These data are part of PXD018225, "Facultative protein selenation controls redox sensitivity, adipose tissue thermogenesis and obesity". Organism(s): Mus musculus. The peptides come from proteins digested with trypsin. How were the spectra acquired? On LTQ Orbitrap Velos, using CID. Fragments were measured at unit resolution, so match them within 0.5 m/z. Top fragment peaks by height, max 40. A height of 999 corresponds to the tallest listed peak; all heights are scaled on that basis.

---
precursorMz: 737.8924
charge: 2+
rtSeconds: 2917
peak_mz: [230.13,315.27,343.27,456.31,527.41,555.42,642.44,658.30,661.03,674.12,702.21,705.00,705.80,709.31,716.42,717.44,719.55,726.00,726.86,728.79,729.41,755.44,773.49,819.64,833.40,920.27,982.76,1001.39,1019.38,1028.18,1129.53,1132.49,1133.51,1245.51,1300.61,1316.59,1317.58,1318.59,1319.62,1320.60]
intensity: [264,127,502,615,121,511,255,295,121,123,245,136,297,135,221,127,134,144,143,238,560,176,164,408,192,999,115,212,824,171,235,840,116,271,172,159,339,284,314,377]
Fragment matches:
702.21 y5
833.40 y6 +M
920.27 y7 +S
1019.38 y8 +V
1132.49 y9 +L
343.27 b1 +[TMT6plex]-L
456.31 b2 +L
555.42 b3 +V
642.44 b4 +S
773.49 b5 +M
1129.53 b7 +C[Nethylmaleimide]Q
1300.61 b9 +GN
755.44 b5-H2O
315.27 a1
527.41 a3
1001.39 y8-H2O or b6
728.79 prec-H2O²⁺
1133.51 y9 isotope
Top candidate: [TMT6plex]-LLVSMC[Nethylmaleimide]QGNR
Chance of being right: 99%
Formula: C59[13C]4H108N17[15N]O18S2
Bonds covered: 7 of 9
Taxon: Mus musculus
Residues whose order the peaks leave open: C6-Q7, G8-N9